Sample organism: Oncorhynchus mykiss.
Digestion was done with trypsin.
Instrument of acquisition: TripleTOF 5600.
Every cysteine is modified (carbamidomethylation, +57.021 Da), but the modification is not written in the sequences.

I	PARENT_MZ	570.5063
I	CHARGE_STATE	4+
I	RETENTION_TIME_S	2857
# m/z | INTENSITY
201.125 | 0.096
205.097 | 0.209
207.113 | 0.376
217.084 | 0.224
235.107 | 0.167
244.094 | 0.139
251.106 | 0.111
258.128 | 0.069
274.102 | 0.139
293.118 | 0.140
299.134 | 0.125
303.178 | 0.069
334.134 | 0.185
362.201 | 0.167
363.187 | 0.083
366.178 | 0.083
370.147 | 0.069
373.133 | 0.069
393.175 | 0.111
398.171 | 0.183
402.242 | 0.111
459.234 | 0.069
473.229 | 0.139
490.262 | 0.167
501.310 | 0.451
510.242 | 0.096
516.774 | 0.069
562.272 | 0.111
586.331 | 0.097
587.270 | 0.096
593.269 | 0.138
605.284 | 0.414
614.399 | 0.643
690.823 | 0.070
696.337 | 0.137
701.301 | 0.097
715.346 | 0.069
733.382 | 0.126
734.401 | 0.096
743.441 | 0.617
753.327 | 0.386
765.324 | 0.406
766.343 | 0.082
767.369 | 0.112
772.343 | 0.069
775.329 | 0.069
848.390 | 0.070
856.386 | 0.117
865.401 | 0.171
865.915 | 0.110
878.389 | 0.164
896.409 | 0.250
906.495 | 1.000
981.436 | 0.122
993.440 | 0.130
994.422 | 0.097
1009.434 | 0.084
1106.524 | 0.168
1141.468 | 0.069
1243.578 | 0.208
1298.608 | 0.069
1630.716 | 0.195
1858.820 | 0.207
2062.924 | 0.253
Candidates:
- SEGFEVSYHHLDICDQGSAK (0.99)
Chemical formula: C97H143N27O35S | Calculated mass: 2277.9961 Da | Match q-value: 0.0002 | Observed mass: 2277.996 Da | Order not shown by the fragments: S1-E2, G17-K20
Peaks accounted for: [(201.125, "y2-NH3"), (217.084, "b2"), (274.102, "b3"), (362.201, "y4"), (366.178, "int(HLD)"), (473.229, "y5-NH3"), (490.262, "y5"), (587.270, "y6-H2O"), (605.284, "y6"), (690.823, "y12 2+"), (701.301, "b12 2+"), (765.324, "y7"), (772.343, "y13 2+"), (856.386, "y15-H2O 2+"), (865.401, "y15 2+"), (878.389, "y8"), (993.440, "y9"), (1106.524, "y10"), (1243.578, "y11"), (1630.716, "y14"), (1858.820, "y16"), (2062.924, "y18")]